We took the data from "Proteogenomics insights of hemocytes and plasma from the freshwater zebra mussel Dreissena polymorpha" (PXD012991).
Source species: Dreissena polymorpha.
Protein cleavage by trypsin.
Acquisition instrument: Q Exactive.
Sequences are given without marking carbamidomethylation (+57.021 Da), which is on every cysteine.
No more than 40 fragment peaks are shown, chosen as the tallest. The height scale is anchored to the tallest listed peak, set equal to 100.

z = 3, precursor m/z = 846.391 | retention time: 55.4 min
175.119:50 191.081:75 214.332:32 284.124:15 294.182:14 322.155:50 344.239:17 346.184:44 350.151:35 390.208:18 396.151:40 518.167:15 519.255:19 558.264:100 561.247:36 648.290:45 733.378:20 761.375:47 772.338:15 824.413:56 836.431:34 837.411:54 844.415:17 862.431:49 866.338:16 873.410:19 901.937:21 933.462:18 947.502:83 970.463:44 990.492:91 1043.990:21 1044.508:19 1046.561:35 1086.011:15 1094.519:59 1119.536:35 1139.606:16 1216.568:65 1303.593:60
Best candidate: YWTFHDRDISPEGATLEETNR
Match confidence: 90%
Runners-up: none in contention
Molecular formula: C111H161N31O38
Monoisotopic mass: 2536.1619 Da
Explained intensity: 54%
Bond coverage: 17 of 20
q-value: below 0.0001
Organism: Dreissena polymorpha
Residues whose order the peaks leave open: Y1-W2, R7-D8, T19-N20
Fragment assignments:
175.119 y1
284.124 int. PEG
322.155 a2
350.151 b2
390.208 y3
519.255 y4
561.247 b8^2
648.290 y5
761.375 y6
844.415 y15^2
862.431 y7
901.937 y16^2
933.462 y8
970.463 y17^2
990.492 y9
1043.990 y18^2
1086.011 y19-NH3^2
1094.519 y19^2
1119.536 y10
1216.568 y11
1303.593 y12